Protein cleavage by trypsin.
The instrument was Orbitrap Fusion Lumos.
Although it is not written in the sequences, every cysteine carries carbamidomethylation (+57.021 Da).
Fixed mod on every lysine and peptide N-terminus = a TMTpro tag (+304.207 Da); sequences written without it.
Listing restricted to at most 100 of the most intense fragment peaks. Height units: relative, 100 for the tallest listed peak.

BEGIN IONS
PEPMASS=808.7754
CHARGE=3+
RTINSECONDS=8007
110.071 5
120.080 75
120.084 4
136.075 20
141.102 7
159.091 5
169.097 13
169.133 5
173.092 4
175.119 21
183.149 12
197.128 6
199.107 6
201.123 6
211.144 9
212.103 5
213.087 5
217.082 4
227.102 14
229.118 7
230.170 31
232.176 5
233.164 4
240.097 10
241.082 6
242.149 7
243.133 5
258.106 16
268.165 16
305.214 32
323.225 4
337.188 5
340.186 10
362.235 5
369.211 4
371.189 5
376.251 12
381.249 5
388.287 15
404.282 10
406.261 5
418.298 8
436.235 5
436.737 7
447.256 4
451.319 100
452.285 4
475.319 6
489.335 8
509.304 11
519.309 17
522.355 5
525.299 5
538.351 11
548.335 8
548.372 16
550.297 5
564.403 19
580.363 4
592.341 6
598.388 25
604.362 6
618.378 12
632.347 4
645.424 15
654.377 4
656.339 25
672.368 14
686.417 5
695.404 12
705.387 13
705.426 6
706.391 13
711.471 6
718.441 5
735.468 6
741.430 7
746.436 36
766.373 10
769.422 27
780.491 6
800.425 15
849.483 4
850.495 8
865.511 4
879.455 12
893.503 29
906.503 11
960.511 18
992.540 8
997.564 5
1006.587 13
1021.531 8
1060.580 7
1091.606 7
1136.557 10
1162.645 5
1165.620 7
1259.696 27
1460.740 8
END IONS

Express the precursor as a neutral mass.
The neutral mass is 2423.304 Da, from (m/z − 1.00728) × 3.

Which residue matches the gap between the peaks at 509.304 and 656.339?
The two peaks differ by 147.035; this matches methionine (M) with oxidation, residue mass 147.035.

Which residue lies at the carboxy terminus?
Arginine [R].

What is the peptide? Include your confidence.
FGM(ox)LPLGEPAVLISEFLDR
Reliability: 99%

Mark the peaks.
120.080,Imm-F
175.119,y1+
268.165,PLG internal
305.214,whole tag
381.249,LPLG internal
452.285,b1+
509.304,b2+
550.297,y4+
592.341,b3-CH4SO+
656.339,b3+
705.426,b4-CH4SO+
741.430,a4+
766.373,y6+
769.422,b4+
879.455,y7+
992.540,y8+
1091.606,y9+
1162.645,y10+
1165.620,b8+
1259.696,y11+
Probably mixed in: ALEQFLQEYFDGNLK, 3+, precursor 808.44. Ions: y1+ 451.319, b2+ 489.335, y2+ 564.403, b3+ 618.378, y4+ 735.468, b4+ 746.436, y5+ 850.495, b5+ 893.503, y6+ 997.564, b6+ 1006.587